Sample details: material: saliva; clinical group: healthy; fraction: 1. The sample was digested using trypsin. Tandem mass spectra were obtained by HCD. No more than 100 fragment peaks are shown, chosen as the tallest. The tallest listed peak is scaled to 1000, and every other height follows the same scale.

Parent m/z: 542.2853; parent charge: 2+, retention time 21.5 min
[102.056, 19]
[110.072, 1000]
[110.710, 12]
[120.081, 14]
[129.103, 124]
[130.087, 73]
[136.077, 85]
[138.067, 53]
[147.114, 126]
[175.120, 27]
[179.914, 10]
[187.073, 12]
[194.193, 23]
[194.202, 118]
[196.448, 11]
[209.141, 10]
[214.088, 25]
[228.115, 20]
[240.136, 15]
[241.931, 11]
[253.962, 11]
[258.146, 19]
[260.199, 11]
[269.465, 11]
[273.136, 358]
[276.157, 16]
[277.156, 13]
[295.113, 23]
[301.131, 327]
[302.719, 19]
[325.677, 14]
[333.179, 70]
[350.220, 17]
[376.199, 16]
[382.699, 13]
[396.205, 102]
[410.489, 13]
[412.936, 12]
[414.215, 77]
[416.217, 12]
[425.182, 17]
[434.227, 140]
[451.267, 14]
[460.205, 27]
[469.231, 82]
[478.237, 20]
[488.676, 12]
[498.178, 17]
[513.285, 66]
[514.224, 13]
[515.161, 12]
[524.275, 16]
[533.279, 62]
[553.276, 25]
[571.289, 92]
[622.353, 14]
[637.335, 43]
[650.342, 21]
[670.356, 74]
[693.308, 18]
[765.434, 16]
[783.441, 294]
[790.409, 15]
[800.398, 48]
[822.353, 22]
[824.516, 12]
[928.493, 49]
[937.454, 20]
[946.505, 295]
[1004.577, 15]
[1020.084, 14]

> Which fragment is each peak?
102.06 imm. E, 110.07 imm. H, 129.10 y1-H2O, 130.09 y1-NH3, 136.08 imm. Y, 147.11 y1, 187.07 int. GE, 258.15 y2-H2O, 273.14 a2, 276.16 y2, 277.16 int. YL, 301.13 b2, 325.68 b5^2, 333.18 y3, 350.22 int. LVH, 376.20 b6^2, 396.21 b3-H2O, 414.22 b3, 416.22 y4-H2O, 425.18 int. HTGE, 434.23 y4, 451.27 int. LVHT, 469.23 b8^2, 513.29 b4, 533.28 precursor-H2O^2, 553.28 y5-H2O, 571.29 y5, 622.35 a5, 650.34 b5, 670.36 y6, 765.43 y7-H2O, 783.44 y7, 790.41 b7-H2O, 928.49 y8-H2O, 937.45 b8, 946.51 y8

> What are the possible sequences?
HYLVHTGEK
Conf.: near certain

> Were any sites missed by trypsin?
None present.

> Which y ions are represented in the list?
y1, y2, y3, y4, y5, y6, y7 and y8.

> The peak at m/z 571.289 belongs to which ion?
m/z 571.289 is assigned as y5, that is, the last 5 residues (HTGEK), charge 1+.

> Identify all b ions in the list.
b2, b3, b4, b5, b6 and b8.